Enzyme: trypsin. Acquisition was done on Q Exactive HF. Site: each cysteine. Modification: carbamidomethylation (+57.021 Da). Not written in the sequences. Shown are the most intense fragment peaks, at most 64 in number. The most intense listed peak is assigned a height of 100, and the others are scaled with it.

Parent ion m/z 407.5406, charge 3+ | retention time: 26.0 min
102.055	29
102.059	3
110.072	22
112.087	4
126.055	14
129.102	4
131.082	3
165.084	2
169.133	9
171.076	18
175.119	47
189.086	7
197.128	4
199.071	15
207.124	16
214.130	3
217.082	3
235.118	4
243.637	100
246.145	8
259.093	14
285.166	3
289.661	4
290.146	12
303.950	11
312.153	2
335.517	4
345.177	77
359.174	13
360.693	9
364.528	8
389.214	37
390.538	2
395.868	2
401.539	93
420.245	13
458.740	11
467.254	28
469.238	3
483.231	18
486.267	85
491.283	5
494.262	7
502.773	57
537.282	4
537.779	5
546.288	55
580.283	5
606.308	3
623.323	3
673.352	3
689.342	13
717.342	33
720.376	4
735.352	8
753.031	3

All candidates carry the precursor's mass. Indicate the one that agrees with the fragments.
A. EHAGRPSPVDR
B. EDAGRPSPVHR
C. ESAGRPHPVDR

Which one? C, ESAGRPHPVDR.

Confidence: 99%
Identified fragments: 102.055: a1 | 110.072: H immonium | 112.087: R-NH3 immonium | 169.133: internal PV-CO | 175.119: y1 | 189.086: a2 | 197.128: internal PV | 199.071: b2-H2O | 207.124: internal PH-CO | 214.130: internal GR | 217.082: b2 | 235.118: internal PH | 243.637: y4++ | 285.166: internal AGR | 290.146: y2 | 312.153: internal PVD | 335.517: y9+++ | 359.174: b7-H2O++ | 360.693: y6++ | 364.528: y10+++ | 389.214: y3 | 401.539: prec-H2O+++ | 458.740: y8-NH3++ | 467.254: y8++ | 469.238: y4-NH3 | 483.231: b5-H2O | 486.267: y4 | 494.262: y9-NH3++ | 502.773: y9++ | 537.282: y10-H2O++ | 537.779: y10-NH3++ | 546.288: y10++ | 580.283: b6-H2O | 623.323: y5 | 717.342: b7-H2O | 720.376: y6 | 735.352: b7